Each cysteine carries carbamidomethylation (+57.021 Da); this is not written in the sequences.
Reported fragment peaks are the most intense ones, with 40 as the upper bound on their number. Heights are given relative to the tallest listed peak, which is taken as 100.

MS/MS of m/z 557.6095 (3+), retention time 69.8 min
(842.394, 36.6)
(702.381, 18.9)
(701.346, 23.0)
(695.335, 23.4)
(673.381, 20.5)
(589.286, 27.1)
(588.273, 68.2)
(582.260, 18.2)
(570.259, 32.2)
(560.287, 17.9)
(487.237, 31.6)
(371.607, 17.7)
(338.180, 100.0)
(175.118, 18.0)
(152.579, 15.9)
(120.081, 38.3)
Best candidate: RDTNTLQFIEDYR 99%
Modifications: none
Chemical formula: C72H111N21O25
Theoretical neutral mass: 1669.8060 Da
Precursor error: +0.4 ppm
Bonds covered: 7 of 12
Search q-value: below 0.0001
Protein match: Glutamate--tRNA ligase (gltX, Q04IA3)
Residues: 259-271
Taxon: Streptococcus pneumoniae
Measured neutral mass: 1669.807 Da
Residues the ladder does not order: R1-T5, E10-D11
Assignments: 120.081 = immonium F | 175.118 = y1+ | 338.180 = y2+ | 570.259 = b5-H2O+ | 582.260 = y4+ | 588.273 = b5+ | 695.335 = y5+ | 701.346 = b6+ | 842.394 = y6+

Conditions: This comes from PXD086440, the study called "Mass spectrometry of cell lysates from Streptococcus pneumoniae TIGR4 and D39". Species listed for the study: Streptococcus pneumoniae TIGR4 and Streptococcus pneumoniae D39. Enzyme: trypsin. MS used: Q Exactive HF.